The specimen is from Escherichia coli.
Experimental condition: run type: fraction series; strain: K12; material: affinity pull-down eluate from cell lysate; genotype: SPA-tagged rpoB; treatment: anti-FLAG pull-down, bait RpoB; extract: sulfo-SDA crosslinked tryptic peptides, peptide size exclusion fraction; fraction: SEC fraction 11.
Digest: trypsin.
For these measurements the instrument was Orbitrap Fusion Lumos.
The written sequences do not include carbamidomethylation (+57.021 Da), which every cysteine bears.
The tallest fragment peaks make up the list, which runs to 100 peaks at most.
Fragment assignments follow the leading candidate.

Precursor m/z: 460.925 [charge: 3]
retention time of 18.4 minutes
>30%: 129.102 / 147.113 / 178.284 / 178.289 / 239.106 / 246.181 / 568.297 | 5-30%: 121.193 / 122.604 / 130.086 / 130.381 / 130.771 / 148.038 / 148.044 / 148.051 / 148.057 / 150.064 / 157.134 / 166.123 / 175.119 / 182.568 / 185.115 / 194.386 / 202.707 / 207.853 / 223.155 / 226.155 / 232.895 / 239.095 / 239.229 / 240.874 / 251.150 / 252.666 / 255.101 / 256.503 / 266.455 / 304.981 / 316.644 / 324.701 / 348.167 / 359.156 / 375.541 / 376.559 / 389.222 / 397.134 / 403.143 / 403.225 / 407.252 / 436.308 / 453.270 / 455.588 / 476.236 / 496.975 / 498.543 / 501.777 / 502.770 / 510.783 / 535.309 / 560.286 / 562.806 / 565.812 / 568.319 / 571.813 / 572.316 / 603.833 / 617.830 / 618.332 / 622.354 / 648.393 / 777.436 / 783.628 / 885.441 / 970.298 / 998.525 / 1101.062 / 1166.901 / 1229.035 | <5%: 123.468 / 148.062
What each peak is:
147.113 → y1 +K
246.181 → y2 +V
476.236 → y4 +DD
565.812 → y9++
622.354 → y10++ +I
251.150 → b2 +HI
407.252 → b3 +R
535.309 → b4 +Q
648.393 → b5 +L
324.701 → b5++
777.436 → b6 +E
389.222 → b6++
453.270 → b7++ +K
510.783 → b8++ +D
568.297 → b9++ +D
617.830 → b10++ +V
129.102 → y1-H2O
130.086 → y1-NH3
501.777 → b8-H2O++
223.155 → a2
359.156 → int(KDD)
Shortlist:
- HIRQLEKDDVK: almost certain, 99%
Monoisotopic mass: 1379.7521 Da; Cleavages seen: 10 of 10; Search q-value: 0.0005; Precursor neutral mass: 1379.753 Da